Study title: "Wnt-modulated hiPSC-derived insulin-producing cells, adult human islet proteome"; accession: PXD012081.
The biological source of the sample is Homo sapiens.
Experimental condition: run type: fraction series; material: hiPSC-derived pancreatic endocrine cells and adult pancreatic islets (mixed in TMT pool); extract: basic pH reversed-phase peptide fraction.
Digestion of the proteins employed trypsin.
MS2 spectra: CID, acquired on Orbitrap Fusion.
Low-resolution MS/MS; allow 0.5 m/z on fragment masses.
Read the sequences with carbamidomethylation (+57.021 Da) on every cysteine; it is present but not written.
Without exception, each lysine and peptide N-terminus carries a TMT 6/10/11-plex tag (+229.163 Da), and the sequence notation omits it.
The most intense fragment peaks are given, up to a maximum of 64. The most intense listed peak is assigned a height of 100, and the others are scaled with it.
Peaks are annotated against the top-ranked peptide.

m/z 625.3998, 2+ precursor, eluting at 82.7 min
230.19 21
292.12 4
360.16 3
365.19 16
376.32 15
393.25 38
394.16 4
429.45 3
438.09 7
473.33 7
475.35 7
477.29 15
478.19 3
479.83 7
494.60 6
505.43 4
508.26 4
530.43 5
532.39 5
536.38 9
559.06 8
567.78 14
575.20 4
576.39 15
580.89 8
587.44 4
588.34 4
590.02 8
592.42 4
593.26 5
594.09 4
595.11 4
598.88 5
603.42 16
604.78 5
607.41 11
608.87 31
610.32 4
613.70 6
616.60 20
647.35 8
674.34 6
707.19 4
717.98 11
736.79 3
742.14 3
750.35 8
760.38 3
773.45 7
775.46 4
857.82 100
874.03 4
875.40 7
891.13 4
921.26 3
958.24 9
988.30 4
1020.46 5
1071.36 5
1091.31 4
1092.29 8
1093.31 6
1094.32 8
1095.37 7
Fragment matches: a1 at 365.19, y1 at 376.32, b1 at 393.25, b1 iso1 at 394.16, y2 at 477.29, y2 iso1 at 478.19, y3 at 576.39, b3 at 603.42, p-18^2 at 616.60, y4 at 647.35, b4 at 674.34, b5 at 773.45, y6 at 857.82
ID: YPLAVTK
ID confidence: 0.99
Backbone bonds with an ion: 5 of 6
Protein match: Diamine oxidase [copper-containing] (AOC1, P19801)